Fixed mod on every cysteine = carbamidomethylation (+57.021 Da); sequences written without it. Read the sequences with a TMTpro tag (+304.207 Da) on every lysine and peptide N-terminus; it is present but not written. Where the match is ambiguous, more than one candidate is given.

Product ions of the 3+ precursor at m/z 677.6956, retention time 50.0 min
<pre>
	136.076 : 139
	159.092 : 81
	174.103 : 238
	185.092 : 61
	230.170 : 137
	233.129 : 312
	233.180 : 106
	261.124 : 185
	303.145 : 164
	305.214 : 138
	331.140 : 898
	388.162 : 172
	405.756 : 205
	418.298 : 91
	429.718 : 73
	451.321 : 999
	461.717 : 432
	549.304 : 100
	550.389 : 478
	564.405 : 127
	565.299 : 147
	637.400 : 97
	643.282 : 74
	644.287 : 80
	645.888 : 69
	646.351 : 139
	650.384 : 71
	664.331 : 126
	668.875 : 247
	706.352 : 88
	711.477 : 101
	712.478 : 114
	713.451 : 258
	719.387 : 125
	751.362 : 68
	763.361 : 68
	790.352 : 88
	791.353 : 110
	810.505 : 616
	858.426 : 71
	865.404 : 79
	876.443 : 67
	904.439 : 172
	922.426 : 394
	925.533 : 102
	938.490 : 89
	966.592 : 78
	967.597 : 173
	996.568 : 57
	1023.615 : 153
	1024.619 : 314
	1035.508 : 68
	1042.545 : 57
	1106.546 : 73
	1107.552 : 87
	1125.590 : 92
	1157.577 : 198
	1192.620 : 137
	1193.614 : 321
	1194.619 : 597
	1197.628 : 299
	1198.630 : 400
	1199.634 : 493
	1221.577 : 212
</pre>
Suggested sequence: PM[Oxidation]DSNGLADPYVK
Match confidence: 95%
PTMs: oxidation on M2; Formula: C77[13C]14H145N17[15N]4O28S; Theoretical neutral mass: 2030.0640 Da; Precursor mass error: +0.5 ppm; Organism: Mus musculus; Precursor neutral mass: 2030.065 Da; Order not shown by the fragments: P1-M2
Peak assignments: 451.321 -> y1, 810.505 -> y4, 550.389 -> y2, 922.426 -> b6, 713.451 -> y3, 1221.577 -> b9, 405.756 -> y4(2+), 1157.577 -> b9-CH4SO, 136.076 -> Y immonium, 305.214 -> tag ion, 664.331 -> b3, 925.533 -> y5, 549.304 -> b2, 1107.552 -> b8 iso1, 865.404 -> b5, 1106.546 -> b8, 858.426 -> b6-CH4SO, 1035.508 -> b7, 751.362 -> b4, 996.568 -> y6, 1042.545 -> b8-CH4SO

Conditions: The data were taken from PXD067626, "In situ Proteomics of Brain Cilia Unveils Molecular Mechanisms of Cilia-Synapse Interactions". The specimen is from Mus musculus. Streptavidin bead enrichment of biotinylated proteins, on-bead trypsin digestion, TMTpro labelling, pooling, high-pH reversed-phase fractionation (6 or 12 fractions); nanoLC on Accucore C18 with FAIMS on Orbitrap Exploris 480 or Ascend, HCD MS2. The sample: extract: streptavidin-enriched biotinylated proteins; fraction: fraction 5. enzyme=trypsin. Spectra were acquired by HCD fragmentation.